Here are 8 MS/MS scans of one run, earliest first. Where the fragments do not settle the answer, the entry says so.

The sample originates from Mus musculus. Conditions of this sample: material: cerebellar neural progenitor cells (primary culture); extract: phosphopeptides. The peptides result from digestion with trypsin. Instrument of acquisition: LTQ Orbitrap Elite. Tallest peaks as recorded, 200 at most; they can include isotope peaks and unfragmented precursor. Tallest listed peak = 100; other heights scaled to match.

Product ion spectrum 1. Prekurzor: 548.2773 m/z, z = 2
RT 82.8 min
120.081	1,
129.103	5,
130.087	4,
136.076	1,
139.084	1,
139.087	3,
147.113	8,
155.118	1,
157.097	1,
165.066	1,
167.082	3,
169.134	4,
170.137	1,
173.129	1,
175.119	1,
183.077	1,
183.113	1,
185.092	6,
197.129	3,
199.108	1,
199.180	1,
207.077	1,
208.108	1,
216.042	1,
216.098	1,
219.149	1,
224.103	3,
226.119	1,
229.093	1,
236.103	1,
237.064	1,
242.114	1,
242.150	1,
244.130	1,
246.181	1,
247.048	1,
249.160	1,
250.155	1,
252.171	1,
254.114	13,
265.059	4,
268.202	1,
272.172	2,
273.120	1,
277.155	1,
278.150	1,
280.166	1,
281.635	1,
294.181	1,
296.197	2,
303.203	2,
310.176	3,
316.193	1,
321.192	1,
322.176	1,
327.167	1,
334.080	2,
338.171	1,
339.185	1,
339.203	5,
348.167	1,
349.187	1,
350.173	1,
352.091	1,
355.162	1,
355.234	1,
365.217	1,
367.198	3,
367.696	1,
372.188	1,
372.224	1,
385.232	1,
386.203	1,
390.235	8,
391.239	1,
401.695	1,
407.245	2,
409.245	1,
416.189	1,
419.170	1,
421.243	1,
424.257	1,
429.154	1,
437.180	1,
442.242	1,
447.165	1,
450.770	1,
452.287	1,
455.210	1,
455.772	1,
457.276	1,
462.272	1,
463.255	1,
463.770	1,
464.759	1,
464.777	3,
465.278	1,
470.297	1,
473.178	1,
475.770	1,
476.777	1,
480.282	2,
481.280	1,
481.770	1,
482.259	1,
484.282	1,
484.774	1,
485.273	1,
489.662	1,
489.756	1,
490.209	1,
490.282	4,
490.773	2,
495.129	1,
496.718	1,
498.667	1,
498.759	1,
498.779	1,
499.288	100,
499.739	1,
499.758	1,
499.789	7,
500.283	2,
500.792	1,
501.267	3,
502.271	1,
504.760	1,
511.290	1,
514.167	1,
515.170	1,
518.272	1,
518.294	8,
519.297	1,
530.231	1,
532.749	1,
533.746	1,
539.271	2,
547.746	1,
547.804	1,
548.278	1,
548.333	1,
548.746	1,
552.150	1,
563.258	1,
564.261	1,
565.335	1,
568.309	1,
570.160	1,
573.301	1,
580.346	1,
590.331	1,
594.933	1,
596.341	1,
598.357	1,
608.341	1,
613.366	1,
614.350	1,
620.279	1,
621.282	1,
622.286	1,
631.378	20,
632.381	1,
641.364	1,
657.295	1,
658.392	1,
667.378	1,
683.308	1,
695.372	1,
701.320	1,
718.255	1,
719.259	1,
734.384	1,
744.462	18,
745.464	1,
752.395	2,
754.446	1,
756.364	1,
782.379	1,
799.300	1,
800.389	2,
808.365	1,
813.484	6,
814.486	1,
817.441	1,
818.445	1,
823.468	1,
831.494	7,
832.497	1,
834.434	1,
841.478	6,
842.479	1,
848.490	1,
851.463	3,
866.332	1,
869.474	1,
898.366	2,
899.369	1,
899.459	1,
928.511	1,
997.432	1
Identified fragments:
y1-18	129.103
y1-17	130.087
y1	147.113
GV internal	157.097
b2-98	167.082
PS internal	185.092
QS internal	216.098
SGV-18 internal	226.119
a2	237.064
LQ internal	242.150
SGV internal	244.130
y2	246.181
b2-18	247.048
b3-98	254.114
b2	265.059
QSG internal	273.120
y3	303.203
y6^2+	316.193
b3-18	334.080
b3	352.091
LLQ internal	355.234
b4-98	367.198
QSGV internal	372.188
y4-18	372.224
LQSG internal	386.203
y4	390.235
y4 13C	391.239
y8-18^2+	407.245
b4-18	447.165
y9-18^2+	455.772
y9^2+	464.777
y9^2+ 13C	465.278
b5-98	480.282
precursor-98^2+	499.288
precursor-98^2+ 13C	499.789
y5-18	500.283
y5-17	501.267
y5-17 13C	502.271
y5	518.294
y5 13C	519.297
precursor-18^2+	539.271
precursor^2+	548.278
b6-98	608.341
y6-18	613.366
y6-17	614.350
y6	631.378
y6 13C	632.381
b7-98	695.372
y7	744.462
y7 13C	745.464
b8-98	752.395
y8-18	813.484
y8-18 13C	814.486
y8	831.494
y8 13C	832.497
b9-98	851.463
Proposed peptide: S[Phospho]PSLLQSGVK
Match confidence: 0.99
Share of listed intensity explained: 70%
Bond coverage: 9 of 9

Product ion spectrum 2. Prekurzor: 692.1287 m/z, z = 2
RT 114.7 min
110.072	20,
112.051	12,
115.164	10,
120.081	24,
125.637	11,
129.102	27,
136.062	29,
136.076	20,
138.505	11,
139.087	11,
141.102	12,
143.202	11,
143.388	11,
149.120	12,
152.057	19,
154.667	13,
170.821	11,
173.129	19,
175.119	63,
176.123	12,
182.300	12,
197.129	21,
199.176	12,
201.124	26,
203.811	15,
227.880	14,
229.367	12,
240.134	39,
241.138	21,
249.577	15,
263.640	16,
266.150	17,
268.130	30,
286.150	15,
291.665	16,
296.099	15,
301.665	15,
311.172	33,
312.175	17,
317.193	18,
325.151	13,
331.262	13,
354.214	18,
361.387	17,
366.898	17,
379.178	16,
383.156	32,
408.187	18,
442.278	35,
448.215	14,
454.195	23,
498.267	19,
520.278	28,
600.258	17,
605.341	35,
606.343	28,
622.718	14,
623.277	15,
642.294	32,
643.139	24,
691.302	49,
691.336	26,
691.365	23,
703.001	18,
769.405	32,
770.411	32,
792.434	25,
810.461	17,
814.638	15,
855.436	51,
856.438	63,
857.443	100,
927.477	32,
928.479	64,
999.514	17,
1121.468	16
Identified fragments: none made
Proposed peptide: unknown

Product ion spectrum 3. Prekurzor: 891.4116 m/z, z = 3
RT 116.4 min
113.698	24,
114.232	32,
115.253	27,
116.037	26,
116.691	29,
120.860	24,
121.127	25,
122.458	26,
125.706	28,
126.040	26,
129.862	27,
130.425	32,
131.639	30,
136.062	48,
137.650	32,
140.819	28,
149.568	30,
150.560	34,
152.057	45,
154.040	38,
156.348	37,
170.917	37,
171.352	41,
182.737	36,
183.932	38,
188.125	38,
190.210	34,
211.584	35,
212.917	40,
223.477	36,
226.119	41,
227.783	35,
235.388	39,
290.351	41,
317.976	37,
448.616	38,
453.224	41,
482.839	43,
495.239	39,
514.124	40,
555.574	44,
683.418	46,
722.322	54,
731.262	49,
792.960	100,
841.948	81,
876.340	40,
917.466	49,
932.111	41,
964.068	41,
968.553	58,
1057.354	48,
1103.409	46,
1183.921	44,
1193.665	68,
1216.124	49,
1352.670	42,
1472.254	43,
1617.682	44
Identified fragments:
y6	683.418
b7-98	722.322
y9	968.553
b10	1103.409
y11	1193.665
Proposed peptide: T[Phospho]QAQHSSPGEMASSPQGLDNPALLR
Match confidence: 0.35
Other possibilities: TQAQHSS[Phospho]PGEMASSPQGLDNPALLR (prob. 0.15); TQAQHS[Phospho]SPGEMASSPQGLDNPALLR (prob. 0.05)

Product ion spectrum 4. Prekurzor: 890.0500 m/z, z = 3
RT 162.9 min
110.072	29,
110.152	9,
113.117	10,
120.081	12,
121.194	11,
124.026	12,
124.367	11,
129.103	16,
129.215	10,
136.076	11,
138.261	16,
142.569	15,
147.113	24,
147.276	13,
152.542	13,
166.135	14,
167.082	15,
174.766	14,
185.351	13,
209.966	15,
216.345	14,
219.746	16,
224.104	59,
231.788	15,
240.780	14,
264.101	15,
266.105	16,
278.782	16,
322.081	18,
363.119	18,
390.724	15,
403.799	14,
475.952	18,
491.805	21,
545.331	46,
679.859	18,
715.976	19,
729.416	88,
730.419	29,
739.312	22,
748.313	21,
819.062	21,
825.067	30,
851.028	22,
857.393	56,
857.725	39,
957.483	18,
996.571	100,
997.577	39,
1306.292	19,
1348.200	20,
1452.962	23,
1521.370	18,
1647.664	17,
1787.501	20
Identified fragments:
imm H	110.072
y1-18	129.103
y1	147.113
b2-98	167.082
b3-98	224.104
b3	322.081
y5	545.331
y7	729.416
y7 13C	730.419
precursor-98^3+	857.393
precursor-98^3+ 13C	857.725
y10	996.571
y10 13C	997.577
Proposed peptide: S[Phospho]PGSGSQS[Phospho]SGWHEVEPGLPSPSTLK
Match confidence: 0.30
Other possibilities: S[Phospho]PGSGS[Phospho]QSSGWHEVEPGLPSPSTLK (prob. 0.25); S[Phospho]PGSGSQSS[Phospho]GWHEVEPGLPSPSTLK (prob. 0.20); S[Phospho]PGS[Phospho]GSQSSGWHEVEPGLPSPSTLK (prob. 0.15)

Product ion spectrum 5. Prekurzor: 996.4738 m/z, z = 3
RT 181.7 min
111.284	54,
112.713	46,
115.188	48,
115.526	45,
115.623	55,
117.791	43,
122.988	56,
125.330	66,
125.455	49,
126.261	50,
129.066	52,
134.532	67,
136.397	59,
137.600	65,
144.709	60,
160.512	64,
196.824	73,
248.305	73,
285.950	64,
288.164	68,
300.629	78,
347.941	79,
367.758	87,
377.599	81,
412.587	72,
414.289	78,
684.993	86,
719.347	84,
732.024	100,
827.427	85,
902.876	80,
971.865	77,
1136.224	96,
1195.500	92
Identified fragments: none made
Proposed peptide: none found

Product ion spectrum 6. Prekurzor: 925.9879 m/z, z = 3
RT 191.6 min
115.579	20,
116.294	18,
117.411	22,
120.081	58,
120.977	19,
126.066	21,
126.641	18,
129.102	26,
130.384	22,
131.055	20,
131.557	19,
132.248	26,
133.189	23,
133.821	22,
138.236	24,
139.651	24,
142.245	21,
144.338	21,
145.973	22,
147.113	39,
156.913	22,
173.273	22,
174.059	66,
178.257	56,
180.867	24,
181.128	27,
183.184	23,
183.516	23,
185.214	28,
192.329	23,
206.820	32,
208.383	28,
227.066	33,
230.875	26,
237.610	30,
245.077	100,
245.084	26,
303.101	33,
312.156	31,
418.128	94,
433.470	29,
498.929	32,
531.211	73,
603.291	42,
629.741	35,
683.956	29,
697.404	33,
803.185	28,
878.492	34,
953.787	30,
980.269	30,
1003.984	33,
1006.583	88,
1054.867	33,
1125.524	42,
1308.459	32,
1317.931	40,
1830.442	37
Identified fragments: none made
Proposed peptide: no peptide assigned

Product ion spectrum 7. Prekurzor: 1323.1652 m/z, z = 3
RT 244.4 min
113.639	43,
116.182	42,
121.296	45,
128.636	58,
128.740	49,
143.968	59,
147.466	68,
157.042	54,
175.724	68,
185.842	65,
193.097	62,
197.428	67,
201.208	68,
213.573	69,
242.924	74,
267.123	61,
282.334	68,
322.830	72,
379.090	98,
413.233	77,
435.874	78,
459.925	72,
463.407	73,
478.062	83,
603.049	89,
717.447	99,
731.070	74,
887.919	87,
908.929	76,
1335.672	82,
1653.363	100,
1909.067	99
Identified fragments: none made
Proposed peptide: not identified

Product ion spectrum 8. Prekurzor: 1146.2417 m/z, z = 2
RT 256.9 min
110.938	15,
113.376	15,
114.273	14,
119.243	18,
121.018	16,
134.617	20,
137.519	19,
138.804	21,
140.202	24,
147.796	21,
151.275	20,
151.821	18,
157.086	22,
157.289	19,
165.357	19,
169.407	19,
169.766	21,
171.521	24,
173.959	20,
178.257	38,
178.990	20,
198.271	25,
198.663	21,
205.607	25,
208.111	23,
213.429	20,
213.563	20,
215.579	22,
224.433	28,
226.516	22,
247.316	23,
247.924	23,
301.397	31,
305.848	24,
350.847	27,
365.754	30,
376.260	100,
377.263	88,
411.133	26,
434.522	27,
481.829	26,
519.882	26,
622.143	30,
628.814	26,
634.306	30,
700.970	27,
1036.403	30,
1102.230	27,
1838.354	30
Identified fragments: none made
Proposed peptide: unassigned